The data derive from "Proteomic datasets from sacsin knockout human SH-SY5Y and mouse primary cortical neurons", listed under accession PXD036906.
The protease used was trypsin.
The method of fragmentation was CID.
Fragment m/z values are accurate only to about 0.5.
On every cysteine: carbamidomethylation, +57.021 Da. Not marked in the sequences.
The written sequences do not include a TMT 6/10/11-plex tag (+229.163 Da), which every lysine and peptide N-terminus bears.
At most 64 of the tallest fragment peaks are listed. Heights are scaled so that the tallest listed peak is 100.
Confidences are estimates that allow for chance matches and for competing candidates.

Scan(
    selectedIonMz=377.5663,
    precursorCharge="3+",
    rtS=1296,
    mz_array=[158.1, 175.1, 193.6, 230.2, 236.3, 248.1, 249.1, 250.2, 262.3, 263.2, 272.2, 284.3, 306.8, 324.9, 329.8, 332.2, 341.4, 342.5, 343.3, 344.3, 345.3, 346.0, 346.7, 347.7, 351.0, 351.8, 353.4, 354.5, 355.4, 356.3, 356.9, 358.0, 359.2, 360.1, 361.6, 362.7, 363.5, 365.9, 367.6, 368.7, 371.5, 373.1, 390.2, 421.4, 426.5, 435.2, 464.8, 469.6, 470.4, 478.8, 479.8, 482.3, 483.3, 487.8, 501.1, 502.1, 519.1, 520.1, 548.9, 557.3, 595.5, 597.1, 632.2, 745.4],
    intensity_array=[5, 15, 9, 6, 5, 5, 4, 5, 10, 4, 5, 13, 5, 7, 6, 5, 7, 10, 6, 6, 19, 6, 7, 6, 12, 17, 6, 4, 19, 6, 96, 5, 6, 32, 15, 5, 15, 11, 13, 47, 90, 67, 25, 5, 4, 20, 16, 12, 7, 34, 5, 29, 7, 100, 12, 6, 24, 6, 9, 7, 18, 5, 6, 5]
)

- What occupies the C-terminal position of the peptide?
  That is arginine (R).

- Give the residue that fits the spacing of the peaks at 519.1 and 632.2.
  Observed 113.1, residue mass 113.1, matched to leucine or isoleucine (L/I).

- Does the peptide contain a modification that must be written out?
  No modification to report.

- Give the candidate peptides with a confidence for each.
  RLIEQSR [98%]

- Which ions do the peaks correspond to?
  175.1: y_1, 262.3: y_2, 390.2: y_3, 519.1: y_4, 632.2: y_5, 745.4: y_6, 373.1: y_6++, 193.6: b_1++, 435.2: b_5++, 478.8: b_6++, 482.3: b_2-NH3, 483.3: b_2-NH3 isotope, 520.1: y_4 isotope

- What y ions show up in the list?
  y1, y2, y3, y4, y5 and y6.

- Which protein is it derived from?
  Homeobox protein cut-like 1 (Cux1, P53564), residues 33 to 39.